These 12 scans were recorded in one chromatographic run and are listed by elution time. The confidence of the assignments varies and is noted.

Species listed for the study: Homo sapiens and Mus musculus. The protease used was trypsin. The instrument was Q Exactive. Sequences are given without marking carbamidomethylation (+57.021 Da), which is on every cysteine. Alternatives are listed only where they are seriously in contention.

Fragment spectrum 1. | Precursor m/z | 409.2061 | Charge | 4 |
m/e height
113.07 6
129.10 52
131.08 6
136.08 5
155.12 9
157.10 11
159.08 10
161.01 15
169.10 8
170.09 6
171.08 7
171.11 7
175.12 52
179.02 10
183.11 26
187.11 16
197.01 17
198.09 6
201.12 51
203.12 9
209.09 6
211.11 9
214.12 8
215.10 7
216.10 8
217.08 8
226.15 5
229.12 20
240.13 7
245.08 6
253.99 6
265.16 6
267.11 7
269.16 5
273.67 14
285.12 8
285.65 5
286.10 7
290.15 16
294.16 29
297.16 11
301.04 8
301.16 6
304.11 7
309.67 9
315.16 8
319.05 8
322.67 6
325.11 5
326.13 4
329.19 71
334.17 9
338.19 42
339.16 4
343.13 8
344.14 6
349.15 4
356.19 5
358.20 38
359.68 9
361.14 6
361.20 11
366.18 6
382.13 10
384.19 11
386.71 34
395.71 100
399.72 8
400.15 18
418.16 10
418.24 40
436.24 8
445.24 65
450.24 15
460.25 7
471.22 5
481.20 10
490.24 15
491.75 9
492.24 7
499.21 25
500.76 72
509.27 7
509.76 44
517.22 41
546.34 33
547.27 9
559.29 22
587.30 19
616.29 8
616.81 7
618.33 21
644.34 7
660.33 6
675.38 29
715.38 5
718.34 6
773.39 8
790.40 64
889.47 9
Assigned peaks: 175.12 = y1, 675.38 = y5, 338.19 = y5^2+, 790.40 = y6, 395.71 = y6^2+, 217.08 = b2, 304.11 = b3, 329.19 = y5-H2O^2+, 286.10 = b3-H2O, 315.16 = internal ADK
Assignment: TDSEGK[Acetyl]LADKKDER
Estimated probability: 0.25
Could also be: [Acetyl]-TDSEGKLADKKDER, probability 0.10
Too few site-determining ions to place the modification firmly.

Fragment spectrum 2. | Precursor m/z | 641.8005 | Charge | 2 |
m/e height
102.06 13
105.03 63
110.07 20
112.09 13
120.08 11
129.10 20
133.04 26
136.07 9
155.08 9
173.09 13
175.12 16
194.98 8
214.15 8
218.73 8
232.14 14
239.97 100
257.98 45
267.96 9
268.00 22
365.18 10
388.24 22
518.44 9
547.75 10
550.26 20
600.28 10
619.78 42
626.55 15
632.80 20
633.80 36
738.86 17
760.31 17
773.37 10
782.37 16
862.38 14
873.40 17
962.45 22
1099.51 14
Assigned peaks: -
Assignment: not identified

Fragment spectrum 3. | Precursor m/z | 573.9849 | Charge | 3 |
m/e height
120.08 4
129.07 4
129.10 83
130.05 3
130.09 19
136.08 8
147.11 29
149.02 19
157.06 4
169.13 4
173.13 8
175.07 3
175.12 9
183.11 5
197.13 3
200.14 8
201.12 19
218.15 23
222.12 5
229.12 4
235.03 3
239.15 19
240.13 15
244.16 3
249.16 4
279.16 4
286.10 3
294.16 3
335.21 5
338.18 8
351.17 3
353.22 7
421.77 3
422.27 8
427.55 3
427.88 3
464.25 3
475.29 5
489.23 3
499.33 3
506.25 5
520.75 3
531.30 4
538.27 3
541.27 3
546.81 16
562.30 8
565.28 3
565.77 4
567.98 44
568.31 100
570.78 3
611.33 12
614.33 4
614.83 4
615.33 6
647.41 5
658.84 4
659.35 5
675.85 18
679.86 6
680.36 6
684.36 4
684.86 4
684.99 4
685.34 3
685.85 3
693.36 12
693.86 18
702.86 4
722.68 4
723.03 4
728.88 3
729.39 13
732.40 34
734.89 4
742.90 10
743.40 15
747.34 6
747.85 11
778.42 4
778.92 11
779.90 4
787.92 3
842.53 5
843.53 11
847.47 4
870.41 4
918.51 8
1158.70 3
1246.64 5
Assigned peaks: 147.11 = y1, 218.15 = y2, 475.29 = y5, 546.81 = y10^2+, 611.33 = y11^2+, 675.85 = y12^2+, 732.40 = y13^2+, 531.30 = y14^3+, 129.10 = y1-H2O, 130.09 = y1-NH3, 200.14 = y2-H2O, 201.12 = y2-NH3, 787.92 = y14-NH3^2+, 239.15 = b2-H2O, 240.13 = b2-NH3, 120.08 = b2-H2O^2+, 353.22 = b3-NH3, 693.36 = b12-H2O^2+, 693.86 = b12-NH3^2+, 742.90 = b13-H2O^2+, 778.42 = b14-H2O^2+, 567.98 = precursor-H2O^3+, 568.31 = precursor-NH3^3+, 743.40 = b13-H2O^2+ M+1
Assignment: QKLEEKRAFDSAVAK
Estimated probability: 0.99
Could also be: none close
Backbone bonds with an ion: 8 of 14; Order taken from the database: K6-D10, S11-V13

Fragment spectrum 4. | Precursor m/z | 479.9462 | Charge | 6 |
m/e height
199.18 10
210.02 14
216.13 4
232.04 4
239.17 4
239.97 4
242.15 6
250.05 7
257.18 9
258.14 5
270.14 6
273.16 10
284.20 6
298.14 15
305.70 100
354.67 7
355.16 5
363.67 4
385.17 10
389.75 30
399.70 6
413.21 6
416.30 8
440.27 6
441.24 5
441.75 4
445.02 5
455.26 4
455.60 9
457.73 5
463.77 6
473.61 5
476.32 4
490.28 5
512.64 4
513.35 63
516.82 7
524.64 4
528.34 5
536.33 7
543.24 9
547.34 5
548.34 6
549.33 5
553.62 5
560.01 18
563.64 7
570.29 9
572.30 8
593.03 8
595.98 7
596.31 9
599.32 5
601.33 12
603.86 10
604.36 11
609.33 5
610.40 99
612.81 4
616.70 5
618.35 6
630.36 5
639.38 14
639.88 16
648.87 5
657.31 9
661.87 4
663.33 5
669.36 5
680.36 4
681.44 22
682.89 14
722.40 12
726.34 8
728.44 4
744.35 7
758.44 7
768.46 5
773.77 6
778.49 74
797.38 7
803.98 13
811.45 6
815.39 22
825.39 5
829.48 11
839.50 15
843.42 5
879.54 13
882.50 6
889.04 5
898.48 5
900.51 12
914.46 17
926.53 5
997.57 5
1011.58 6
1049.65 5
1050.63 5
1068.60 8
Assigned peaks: 416.30 = y3, 513.35 = y4, 257.18 = y4^2+, 610.40 = y5, 305.70 = y5^2+, 681.44 = y6, 778.49 = y7, 389.75 = y7^2+, 879.54 = y8, 440.27 = y8^2+, 1049.65 = y10, 768.46 = y14^2+, 512.64 = y14^3+, 803.98 = y15^2+, 536.33 = y15^3+, 839.50 = y16^2+, 560.01 = y16^3+, 889.04 = y17^2+, 593.03 = y17^3+, 616.70 = y18^3+, 1011.58 = y20^2+, 773.77 = y23^3+, 284.20 = b3, 599.32 = b13^2+, 609.33 = b19^3+, 242.15 = internal AVA, 258.14 = internal EK, 270.14 = internal TPA, 273.16 = internal SGK, 298.14 = internal PAE, 385.17 = internal PAES, 543.24 = internal PAESSA
Assignment: ALVSGKPAESSAVAATEKKAVTPAPPIKR
Estimated probability: 0.99
Could also be: none close
Backbone bonds with an ion: 15 of 28; Order taken from the database: A1-V3, S4-K6, P7-E9, T16-K19, A20-V21, I27-R29

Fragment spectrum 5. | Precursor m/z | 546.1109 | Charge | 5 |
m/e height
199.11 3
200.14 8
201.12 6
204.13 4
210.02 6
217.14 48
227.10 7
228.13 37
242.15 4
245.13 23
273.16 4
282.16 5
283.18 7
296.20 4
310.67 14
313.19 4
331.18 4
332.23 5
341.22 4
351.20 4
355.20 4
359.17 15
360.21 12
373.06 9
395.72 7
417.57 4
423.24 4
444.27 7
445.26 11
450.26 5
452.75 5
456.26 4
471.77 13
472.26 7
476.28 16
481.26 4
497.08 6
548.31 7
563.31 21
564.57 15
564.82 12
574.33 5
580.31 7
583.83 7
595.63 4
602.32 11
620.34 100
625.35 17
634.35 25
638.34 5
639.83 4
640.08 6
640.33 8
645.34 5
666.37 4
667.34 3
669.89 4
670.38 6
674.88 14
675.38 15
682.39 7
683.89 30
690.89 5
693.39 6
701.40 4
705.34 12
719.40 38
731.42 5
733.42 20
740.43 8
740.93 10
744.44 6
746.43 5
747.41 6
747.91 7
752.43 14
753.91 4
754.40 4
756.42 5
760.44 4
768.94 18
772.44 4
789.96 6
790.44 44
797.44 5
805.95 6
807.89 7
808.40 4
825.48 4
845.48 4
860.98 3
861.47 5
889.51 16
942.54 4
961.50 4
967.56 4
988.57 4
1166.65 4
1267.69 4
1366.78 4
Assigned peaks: 204.13 = y2, 332.23 = y3, 476.28 = y5, 563.31 = y6, 282.16 = y6^2+, 620.34 = y7, 310.67 = y7^2+, 719.40 = y8, 360.21 = y8^2+, 790.44 = y9, 395.72 = y9^2+, 889.51 = y10, 445.26 = y10^2+, 988.57 = y11, 752.43 = y23^3+, 228.13 = b3, 359.17 = b4, 273.16 = y6-H2O^2+, 602.32 = y7-H2O, 351.20 = y8-H2O^2+, 772.44 = y9-H2O, 942.54 = y20-NH3^2+, 860.98 = b17-H2O^2+, 861.47 = b17-NH3^2+, 200.14 = a3, 331.18 = a4, 682.39 = precursor^4+, 199.11 = internal PE-CO, 201.12 = internal TV, 217.14 = internal IM-CO, 227.10 = internal PE, 242.15 = internal LQ, 245.13 = internal IM, 313.19 = internal LQA, 341.22 = internal VLQ, 355.20 = internal PEK
Assignment: GGIMLPEKSQGKVLQATVVAVGSGSKGK
Estimated probability: 0.99
Could also be: none close
Backbone bonds with an ion: 12 of 27; Order taken from the database: G1-I3, P6-T17, G24-S25, G27-K28

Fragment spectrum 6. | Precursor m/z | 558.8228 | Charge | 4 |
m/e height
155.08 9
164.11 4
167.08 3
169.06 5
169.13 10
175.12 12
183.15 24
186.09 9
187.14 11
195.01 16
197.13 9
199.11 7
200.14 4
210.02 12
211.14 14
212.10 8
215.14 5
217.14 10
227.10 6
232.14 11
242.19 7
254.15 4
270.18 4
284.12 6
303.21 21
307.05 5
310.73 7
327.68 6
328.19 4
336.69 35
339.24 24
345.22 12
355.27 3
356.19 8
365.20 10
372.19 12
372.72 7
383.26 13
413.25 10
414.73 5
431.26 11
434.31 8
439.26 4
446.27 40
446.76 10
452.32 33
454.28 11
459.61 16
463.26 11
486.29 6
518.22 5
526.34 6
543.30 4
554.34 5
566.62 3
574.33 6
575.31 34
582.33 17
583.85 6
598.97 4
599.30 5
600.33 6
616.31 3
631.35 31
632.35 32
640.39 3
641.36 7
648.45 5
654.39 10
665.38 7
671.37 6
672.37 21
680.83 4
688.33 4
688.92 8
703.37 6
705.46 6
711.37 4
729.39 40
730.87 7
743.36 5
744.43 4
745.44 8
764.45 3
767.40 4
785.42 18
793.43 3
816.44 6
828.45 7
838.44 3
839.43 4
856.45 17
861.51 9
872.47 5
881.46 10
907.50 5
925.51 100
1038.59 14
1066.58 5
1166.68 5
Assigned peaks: 175.12 = y1, 232.14 = y2, 345.22 = y3, 446.27 = y4, 575.31 = y5, 672.37 = y6, 336.69 = y6^2+, 729.39 = y7, 365.20 = y7^2+, 828.45 = y8, 414.73 = y8^2+, 925.51 = y9, 463.26 = y9^2+, 1038.59 = y10, 1166.68 = y11, 583.85 = y11^2+, 640.39 = y12^2+, 688.92 = y13^2+, 459.61 = y13^3+, 186.09 = b2, 413.25 = b4, 526.34 = b5, 641.36 = b6, 785.42 = b8, 856.45 = b9, 1066.58 = b11, 654.39 = b13^2+, 327.68 = y6-H2O^2+, 907.50 = y9-H2O, 744.43 = y15-NH3^2+, 169.06 = b2-NH3, 767.40 = b8-H2O, 838.44 = b9-H2O, 155.08 = internal GP, 169.13 = internal PV-CO, 183.15 = internal PI-CO, 187.14 = internal TL-CO, 197.13 = internal PV, 199.11 = internal PE-CO, 211.14 = internal PI, 215.14 = internal TL, 227.10 = internal PE, 242.19 = internal IK, 254.15 = internal PVG, 284.12 = internal GPE, 328.19 = internal VLD, 339.24 = internal PIK, 355.27 = internal IKI, 452.32 = internal PIKI, 648.45 = internal PIKIPV
Assignment: GQKVLDSGAPIKIPVGPETLGR
Estimated probability: 0.99
Could also be: none close
Backbone bonds with an ion: 18 of 21; Order taken from the database: G1-Q2, K3-V4, S7-G8

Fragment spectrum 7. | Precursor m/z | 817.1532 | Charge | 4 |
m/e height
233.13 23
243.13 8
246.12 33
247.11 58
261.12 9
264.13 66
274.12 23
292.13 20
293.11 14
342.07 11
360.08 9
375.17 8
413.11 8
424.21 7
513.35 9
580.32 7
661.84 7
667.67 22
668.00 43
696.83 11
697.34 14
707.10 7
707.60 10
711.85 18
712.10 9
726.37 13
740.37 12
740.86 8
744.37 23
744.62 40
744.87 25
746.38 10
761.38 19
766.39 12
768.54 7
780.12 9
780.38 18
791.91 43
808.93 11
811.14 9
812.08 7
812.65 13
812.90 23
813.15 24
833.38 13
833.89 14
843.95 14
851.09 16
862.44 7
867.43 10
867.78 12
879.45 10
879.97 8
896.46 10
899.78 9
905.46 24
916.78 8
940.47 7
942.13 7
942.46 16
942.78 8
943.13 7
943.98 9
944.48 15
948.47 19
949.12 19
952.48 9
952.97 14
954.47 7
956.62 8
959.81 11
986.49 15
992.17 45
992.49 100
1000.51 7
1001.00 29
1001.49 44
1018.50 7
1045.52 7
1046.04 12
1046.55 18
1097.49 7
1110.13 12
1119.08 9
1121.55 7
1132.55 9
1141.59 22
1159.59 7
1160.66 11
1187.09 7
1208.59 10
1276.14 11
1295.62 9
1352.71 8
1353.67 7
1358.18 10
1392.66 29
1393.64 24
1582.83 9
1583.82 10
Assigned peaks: 424.21 = y3, 1141.59 = y9, 1582.83 = y13, 791.91 = y13^2+, 1187.09 = y20^2+, 867.43 = y22^3+, 905.46 = y23^3+, 959.81 = y24^3+, 992.17 = y25^3+, 744.37 = y25^4+, 292.13 = b2, 1045.52 = b26^3+, 243.13 = y2-H2O, 274.12 = b2-H2O, 833.38 = b14-H2O^2+, 833.89 = b14-NH3^2+, 264.13 = a2, 812.65 = precursor-H2O^4+, 812.90 = precursor-NH3^4+, 375.17 = internal PYN, 744.62 = y25^4+ M+1, 744.87 = y25^4+ M+2, 813.15 = precursor-NH3^4+ M+1, 1583.82 = y13 M+1
Assignment: QYPYNNLYLERGGDPSKEPERVVHYEI
Estimated probability: 0.90
Could also be: none close
Backbone bonds with an ion: 9 of 26; Order taken from the database: Q1-Y2, N6-L7, Y8-D14, P15-E18, P19-H24, Y25-E26

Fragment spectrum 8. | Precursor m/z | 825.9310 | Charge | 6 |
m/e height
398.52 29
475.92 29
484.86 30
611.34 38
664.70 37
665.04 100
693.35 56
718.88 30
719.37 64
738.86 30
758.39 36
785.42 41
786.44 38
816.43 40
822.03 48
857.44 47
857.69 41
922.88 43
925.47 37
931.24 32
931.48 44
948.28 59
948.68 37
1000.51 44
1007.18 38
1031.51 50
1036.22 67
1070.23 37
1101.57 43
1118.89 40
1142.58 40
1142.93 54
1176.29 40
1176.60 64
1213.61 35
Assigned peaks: -
Assignment: no reliable match

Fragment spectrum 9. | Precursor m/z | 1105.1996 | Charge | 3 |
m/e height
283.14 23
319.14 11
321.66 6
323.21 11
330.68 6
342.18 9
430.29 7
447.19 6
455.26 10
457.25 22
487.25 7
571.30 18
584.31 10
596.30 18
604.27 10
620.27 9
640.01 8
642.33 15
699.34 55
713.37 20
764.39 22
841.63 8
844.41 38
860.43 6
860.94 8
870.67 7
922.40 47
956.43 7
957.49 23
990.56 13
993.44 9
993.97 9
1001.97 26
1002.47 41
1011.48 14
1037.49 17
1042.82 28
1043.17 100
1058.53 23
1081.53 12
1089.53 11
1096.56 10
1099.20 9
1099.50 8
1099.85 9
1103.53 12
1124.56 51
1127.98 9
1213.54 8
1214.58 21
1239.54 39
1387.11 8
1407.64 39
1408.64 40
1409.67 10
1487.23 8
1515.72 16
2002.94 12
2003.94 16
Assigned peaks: -
Assignment: none found

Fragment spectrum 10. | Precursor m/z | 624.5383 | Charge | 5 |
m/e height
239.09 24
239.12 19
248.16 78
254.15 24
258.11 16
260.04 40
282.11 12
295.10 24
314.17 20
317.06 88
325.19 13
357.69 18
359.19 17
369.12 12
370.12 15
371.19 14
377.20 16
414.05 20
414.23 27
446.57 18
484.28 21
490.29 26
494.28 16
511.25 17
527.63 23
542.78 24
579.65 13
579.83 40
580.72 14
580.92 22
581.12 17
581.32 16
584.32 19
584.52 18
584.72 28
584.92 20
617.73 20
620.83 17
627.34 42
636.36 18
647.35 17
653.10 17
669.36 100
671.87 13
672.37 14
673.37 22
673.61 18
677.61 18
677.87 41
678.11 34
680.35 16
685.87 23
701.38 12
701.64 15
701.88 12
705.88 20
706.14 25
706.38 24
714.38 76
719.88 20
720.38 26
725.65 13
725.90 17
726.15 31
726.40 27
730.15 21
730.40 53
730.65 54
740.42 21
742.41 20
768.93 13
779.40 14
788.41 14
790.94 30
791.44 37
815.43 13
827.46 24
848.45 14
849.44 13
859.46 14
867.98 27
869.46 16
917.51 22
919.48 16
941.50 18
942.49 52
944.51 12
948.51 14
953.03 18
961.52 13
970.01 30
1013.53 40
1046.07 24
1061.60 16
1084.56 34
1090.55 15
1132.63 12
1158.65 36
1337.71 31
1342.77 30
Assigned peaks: 248.16 = y2, 377.20 = y3, 490.29 = y4, 627.34 = y5, 314.17 = y5^2+, 714.38 = y6, 357.69 = y6^2+, 827.46 = y7, 414.23 = y7^2+, 942.49 = y8, 1013.53 = y9, 1084.56 = y10, 542.78 = y10^2+, 620.83 = y12^2+, 1337.71 = y13, 669.36 = y13^2+, 446.57 = y13^3+, 719.88 = y14^2+, 788.41 = y15^2+, 584.32 = y27^5+, 726.40 = b21^3+, 359.19 = y3-H2O, 779.40 = y15-H2O^2+, 282.11 = b3-NH3, 254.15 = internal PGV, 258.11 = internal AAD, 325.19 = internal PGVA, 371.19 = internal AADL, 511.25 = internal PGVAAD, 584.52 = y27^5+ M+1, 584.72 = y27^5+ M+2, 584.92 = y27^5+ M+3, 720.38 = y14^2+ M+1
Assignment: NSPLVSRLTLYDIAHTPGVAADLSHIETK
Estimated probability: 0.90
Could also be: none close
Backbone bonds with an ion: 14 of 28; Order taken from the database: N1-S2, P3-A14, G18-V19, T28-K29

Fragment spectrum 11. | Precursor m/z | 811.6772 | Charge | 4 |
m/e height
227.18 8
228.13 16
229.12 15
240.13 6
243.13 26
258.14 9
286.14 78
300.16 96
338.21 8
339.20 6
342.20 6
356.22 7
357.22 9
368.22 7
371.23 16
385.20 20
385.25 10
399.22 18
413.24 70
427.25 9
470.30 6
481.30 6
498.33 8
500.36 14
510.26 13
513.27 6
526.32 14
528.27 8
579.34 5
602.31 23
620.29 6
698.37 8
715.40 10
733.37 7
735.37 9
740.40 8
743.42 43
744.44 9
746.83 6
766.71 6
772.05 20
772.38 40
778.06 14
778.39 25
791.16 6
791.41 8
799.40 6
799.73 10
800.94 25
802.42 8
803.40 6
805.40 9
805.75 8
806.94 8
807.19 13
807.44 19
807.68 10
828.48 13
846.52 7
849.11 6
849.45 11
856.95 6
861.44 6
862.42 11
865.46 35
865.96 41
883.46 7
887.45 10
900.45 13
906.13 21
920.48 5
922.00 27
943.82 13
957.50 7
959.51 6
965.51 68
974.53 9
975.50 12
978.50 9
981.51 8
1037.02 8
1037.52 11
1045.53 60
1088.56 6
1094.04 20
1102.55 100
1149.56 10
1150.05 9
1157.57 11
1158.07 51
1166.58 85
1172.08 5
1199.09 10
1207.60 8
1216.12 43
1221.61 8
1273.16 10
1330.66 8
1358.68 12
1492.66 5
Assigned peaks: -
Assignment: none found

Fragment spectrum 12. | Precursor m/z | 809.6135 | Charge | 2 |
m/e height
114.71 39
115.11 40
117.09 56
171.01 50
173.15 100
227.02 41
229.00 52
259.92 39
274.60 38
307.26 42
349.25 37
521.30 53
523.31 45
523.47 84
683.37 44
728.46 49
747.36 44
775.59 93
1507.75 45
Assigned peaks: -
Assignment: no peptide assigned